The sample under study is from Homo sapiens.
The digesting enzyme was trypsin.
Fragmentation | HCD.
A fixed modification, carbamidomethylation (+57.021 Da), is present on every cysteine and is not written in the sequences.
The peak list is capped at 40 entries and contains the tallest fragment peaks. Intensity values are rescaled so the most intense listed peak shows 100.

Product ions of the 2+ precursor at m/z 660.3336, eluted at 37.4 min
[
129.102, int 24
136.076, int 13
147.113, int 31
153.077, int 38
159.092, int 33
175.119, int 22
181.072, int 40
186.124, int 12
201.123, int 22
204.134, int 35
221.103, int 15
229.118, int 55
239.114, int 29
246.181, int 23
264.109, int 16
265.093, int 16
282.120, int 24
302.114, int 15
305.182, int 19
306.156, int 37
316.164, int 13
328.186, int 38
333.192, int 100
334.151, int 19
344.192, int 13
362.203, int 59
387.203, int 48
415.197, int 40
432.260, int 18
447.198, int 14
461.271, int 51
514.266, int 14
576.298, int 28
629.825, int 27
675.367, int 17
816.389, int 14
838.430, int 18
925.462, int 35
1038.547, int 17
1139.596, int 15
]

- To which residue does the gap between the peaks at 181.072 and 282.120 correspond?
  A residue mass of 101.048, that of threonine (T), matches the observed gap of 101.048.

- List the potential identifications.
  (carb)-HTLSYVDVGTGK - 0.99

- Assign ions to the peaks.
  129.10 y1-H2O, 136.08 immonium Y, 147.11 y1, 153.08 a1, 181.07 b1, 186.12 y2-H2O, 201.12 internal-LS, 204.13 y2, 264.11 b2-H2O, 282.12 b2, 305.18 y3, 344.19 y4-H2O, 362.20 y4, 461.27 y5, 576.30 y6, 675.37 y7, 838.43 y8, 925.46 y9, 1038.55 y10, 1139.60 y11

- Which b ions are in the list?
  b1 and b2.